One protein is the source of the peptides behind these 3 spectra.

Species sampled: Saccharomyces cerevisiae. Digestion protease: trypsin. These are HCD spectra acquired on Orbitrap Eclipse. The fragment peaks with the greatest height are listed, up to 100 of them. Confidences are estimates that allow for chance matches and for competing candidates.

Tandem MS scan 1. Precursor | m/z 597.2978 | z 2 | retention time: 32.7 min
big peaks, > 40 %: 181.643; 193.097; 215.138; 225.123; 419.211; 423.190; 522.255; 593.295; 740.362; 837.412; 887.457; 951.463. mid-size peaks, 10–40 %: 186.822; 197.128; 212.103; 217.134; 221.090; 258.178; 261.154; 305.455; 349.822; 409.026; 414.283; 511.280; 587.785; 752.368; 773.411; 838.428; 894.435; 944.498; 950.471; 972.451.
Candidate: ELGGPFAVM(ox)EK
Conf.: almost certain
Ion assignments: 212.10 (int. GGP); 215.14 (a2); 225.12 (b2-18); 419.21 (y7^2); 423.19 (y3); 522.26 (y4); 593.30 (y5); 740.36 (y6); 773.41 (y7-64); 837.41 (y7); 887.46 (y9-64); 894.44 (y8); 951.46 (y9)

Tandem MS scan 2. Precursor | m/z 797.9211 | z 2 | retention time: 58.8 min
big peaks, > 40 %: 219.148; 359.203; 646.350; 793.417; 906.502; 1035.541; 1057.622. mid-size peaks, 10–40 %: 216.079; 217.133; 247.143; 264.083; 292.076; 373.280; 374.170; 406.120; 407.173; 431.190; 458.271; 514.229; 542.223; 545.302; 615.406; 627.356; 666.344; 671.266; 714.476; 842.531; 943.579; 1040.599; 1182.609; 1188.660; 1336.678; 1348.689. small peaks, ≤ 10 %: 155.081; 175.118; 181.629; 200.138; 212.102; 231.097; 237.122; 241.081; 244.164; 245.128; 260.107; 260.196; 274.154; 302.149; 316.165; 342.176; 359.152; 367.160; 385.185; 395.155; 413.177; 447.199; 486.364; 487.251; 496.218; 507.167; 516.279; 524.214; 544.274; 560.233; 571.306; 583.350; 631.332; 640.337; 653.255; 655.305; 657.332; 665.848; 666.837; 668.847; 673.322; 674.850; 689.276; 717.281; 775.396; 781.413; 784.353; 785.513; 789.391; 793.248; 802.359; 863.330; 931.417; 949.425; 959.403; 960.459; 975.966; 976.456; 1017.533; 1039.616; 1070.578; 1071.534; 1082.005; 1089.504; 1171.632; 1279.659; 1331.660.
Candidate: FVC(cam)MNTGAVEILLK
Conf.: almost certain
Ion assignments: 219.15 (a2); 247.14 (b2); 260.20 (y2); 373.28 (y3); 406.12 (int. C(cam)MN); 407.17 (b3); 486.36 (y4); 507.17 (int. C(cam)MNT); 615.41 (y5); 665.85 (y12-18^2); 674.85 (y12^2); 714.48 (y6); 785.51 (y7); 842.53 (y8); 943.58 (y9); 1039.62 (y10-18); 1040.60 (y10-17); 1057.62 (y10); 1171.63 (y11-17); 1188.66 (y11); 1331.66 (y12-17); 1348.69 (y12)
Probable co-eluting peptide: EEGPFELFTSVPSR [z=2] - 175.12 (y1); 359.20 (y3); 458.27 (y4); 545.30 (y5); 560.23 (b5); 646.35 (y6); 689.28 (b6); 793.42 (y7); 802.36 (b7); 906.50 (y8); 949.43 (b8); 1035.54 (y9); 1182.61 (y10); 1279.66 (y11); 1336.68 (y12)

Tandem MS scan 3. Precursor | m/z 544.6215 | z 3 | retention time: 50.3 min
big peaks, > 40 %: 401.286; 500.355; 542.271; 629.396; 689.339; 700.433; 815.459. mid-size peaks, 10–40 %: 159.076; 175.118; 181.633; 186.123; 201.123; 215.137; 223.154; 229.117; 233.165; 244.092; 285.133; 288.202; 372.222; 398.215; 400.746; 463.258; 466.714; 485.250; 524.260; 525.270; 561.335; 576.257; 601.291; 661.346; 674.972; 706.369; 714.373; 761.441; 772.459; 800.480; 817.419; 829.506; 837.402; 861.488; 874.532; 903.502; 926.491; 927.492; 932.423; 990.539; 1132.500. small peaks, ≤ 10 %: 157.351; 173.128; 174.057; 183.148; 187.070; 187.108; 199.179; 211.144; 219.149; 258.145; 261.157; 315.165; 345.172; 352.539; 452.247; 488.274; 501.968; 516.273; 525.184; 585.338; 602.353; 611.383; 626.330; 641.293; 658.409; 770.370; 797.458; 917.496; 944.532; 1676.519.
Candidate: HFISGFQDAEVILR
Conf.: almost certain
Ion assignments: 159.08 (int. DA-28); 173.13 (int. IS-28); 175.12 (y1); 187.07 (int. DA); 201.12 (int. IS); 229.12 (int. EV); 233.17 (int. FI-28); 244.09 (int. QD); 258.15 (int. ISG); 261.16 (int. FI); 285.13 (b2); 288.20 (y2); 345.17 (b6^2); 398.22 (b3); 401.29 (y3); 463.26 (y8-18^2); 466.71 (b8^2); 485.25 (b4); 500.36 (y4); 524.26 (b5-18); 542.27 (b5); 611.38 (y5-18); 629.40 (y5); 661.35 (a6); 689.34 (b6); 700.43 (y6); 815.46 (y7); 926.49 (y8-17); 932.42 (b8); 1132.50 (b10)

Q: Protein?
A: Target of rapamycin complex 1 subunit KOG1 (KOG1, P38873).